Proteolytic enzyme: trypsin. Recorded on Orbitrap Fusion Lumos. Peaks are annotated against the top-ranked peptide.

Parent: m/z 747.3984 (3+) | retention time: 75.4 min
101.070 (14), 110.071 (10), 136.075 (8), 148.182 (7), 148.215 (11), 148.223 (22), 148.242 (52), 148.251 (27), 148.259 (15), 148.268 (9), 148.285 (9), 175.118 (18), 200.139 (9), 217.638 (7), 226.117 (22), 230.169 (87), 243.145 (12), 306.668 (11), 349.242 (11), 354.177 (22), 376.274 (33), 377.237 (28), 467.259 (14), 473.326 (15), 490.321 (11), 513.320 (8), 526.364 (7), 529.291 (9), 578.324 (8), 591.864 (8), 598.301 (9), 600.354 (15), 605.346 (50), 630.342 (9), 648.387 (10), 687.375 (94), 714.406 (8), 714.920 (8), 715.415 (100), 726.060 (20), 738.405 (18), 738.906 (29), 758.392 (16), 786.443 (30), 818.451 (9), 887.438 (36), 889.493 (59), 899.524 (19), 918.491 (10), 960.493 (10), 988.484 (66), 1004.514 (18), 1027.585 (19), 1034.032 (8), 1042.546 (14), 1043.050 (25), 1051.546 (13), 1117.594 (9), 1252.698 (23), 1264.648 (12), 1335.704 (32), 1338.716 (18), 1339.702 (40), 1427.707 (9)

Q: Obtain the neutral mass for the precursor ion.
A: It comes to 2239.173 Da, via (m/z − 1.00728) × 3.

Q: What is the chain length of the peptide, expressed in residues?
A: Number of residues: 19.

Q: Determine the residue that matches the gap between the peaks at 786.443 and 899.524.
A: Peak-to-peak difference 113.081; matches leucine or isoleucine (L/I), residue mass 113.084.

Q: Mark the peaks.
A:
101.070 imm. Q
175.118 y1
230.169 intact tag
243.145 y5-18(2+)
354.177 internal PQQ
467.259 internal PQQL
529.291 b3
578.324 y11(2+)
630.342 b4
687.375 y7
758.392 b5
786.443 y8
887.438 b6
899.524 y9
960.493 a7
988.484 b7
1027.585 y10
1252.698 y12

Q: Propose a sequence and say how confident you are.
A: [TMT6plex]-ANNTQETPQQLVPSVASAR - almost certain

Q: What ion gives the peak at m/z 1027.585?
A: m/z 1027.585 represents y10, namely the last 10 residues (QLVPSVASAR), charge 1+.